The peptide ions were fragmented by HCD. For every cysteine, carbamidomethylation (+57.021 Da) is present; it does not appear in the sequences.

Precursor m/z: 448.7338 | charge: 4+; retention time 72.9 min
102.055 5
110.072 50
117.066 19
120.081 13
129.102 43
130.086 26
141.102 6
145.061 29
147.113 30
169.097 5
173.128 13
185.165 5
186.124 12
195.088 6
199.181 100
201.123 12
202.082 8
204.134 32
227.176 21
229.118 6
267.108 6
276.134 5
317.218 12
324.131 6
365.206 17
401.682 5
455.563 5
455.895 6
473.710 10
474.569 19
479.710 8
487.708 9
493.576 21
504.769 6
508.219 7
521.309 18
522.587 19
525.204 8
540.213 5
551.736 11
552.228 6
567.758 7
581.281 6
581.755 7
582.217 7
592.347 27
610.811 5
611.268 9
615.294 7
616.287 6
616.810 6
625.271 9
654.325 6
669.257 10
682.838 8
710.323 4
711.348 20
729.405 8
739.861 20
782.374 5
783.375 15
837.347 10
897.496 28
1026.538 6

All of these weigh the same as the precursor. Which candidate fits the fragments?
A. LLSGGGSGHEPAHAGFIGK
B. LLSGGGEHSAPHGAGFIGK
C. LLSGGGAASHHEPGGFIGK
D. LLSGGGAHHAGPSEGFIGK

Choose A, LLSGGGSGHEPAHAGFIGK. The number of matched b and y ions is 20 for A, 15 for B, 14 for C and 14 for D.

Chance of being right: 99%
Interpreted peaks: y1 = 147.113, y2 = 204.134, y3 = 317.218, y5 = 521.309, y6 = 592.347, y7 = 729.405, y7^2 = 365.206, y9 = 897.496, y10 = 1026.538, y12^2 = 610.811, y13^2 = 654.325, y14^2 = 682.838, y14^3 = 455.563, y15^2 = 711.348, y15^3 = 474.569, y16^2 = 739.861, y16^3 = 493.576, y17^2 = 783.375, y17^3 = 522.587, b2 = 227.176, y1-H2O = 129.102, y1-NH3 = 130.086, y2-H2O = 186.124, y10-H2O^2 = 504.769, a2 = 199.181, internal SG-CO = 117.066, internal PA-CO = 141.102, internal SG = 145.061, internal PA = 169.097, internal LS-CO = 173.128, internal GH = 195.088, internal LS = 201.123, internal SGG = 202.082, internal HE = 267.108, internal AGF = 276.134, internal GHE = 324.131, internal PAHAGF = 581.281, E immonium = 102.055, H immonium = 110.072, F immonium = 120.081, y14^3+i = 455.895